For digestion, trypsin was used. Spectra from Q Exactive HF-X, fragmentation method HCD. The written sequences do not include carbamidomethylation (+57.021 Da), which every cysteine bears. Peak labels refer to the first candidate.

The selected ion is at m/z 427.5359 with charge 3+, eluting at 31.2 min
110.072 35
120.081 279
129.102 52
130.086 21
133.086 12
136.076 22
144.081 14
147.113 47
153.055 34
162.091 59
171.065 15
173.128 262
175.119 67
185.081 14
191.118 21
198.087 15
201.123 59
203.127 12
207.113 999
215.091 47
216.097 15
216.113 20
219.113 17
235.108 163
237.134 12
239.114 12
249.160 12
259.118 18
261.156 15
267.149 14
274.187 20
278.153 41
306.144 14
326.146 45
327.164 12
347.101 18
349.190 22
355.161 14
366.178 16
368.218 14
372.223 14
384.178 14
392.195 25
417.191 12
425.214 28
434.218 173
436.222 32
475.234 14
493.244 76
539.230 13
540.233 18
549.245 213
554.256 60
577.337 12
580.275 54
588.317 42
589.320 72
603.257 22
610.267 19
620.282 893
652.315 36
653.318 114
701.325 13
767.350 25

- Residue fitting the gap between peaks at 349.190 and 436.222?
  It works out to 87.032, which fits serine (S) (residue mass 87.032).

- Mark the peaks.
  y1 147.113
y2 278.153
y3 349.190
y4 436.222
y5 493.244
y6 580.275
b3 326.146
b4 425.214
b5 554.256
b6 701.325
y1-H2O 129.102
y1-NH3 130.086
y5-H2O 475.234
imm(H) 110.072
imm(F) 120.081

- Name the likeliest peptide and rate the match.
  1. STHVEFSGSAMK (99%)
Probable co-eluting peptide: SFADCVR (2+, m/z 427.69): y1 175.119, b2 235.108, y2 274.187, b3 306.144, y3 434.218, y4 549.245, y5 620.282, y6 767.350